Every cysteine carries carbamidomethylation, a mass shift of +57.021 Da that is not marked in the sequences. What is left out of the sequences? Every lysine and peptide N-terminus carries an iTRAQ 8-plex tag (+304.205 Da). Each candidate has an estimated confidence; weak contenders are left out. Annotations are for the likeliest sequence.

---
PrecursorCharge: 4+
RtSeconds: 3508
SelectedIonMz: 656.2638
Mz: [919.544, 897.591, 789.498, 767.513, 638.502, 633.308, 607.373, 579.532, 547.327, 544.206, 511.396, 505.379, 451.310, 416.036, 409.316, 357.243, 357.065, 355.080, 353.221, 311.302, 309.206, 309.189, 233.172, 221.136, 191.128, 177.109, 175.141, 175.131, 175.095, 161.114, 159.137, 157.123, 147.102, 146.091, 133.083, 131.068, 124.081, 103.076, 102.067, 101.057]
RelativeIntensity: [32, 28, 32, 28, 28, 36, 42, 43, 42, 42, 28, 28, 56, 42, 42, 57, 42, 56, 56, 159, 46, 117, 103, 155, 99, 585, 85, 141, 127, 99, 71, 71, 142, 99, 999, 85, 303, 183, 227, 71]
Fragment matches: no assignments
Best candidate: no confident match

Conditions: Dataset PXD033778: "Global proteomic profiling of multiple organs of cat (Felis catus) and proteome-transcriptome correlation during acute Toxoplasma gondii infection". Taxon: Felis catus. The sample: time: 7 days post-infection. Peptides were generated by digestion with trypsin. The spectra were recorded on TripleTOF 5600.